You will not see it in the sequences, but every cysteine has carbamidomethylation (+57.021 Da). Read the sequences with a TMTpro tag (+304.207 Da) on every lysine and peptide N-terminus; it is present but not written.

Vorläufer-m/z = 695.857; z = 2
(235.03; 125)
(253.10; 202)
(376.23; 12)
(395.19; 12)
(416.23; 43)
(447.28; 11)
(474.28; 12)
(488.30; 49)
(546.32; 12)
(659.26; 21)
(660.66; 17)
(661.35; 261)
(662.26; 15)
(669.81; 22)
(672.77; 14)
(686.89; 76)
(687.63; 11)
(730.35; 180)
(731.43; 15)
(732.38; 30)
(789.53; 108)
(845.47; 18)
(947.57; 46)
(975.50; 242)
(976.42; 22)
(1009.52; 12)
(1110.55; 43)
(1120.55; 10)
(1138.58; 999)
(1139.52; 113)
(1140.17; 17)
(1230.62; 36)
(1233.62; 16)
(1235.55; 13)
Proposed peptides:
- AAVDAGWYPH: confident, 99%
PTMs: only the fixed ones; Molecular formula: C59[13C]7H92N14[15N]2O17; Intensity explained: 91%; Bond coverage: 8 of 9; Specificity: one end was not made by the enzyme; Residues the ladder does not order: P9-H10
Annotated peaks: y2-H2O 235.03; y2 253.10; b1 376.23; y3 416.23; b2 447.28; b3 546.32; y5 659.26; b4 661.35; b4 M+1 662.26; precursor-H2O(2+) 686.89; y6 730.35; y6 M+1 731.43; b5 732.38; b6 789.53; a7 947.57; b7 975.50; b7 M+1 976.42; a8 1110.55; b8-H2O 1120.55; b8 1138.58; b8 M+1 1139.52

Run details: The sample material stems from Streptomyces formicae. Protein digestion was performed with trypsin. Which instrument and fragmentation? Orbitrap Eclipse and CID. Fragment masses are of low resolution, good to about 0.5 m/z.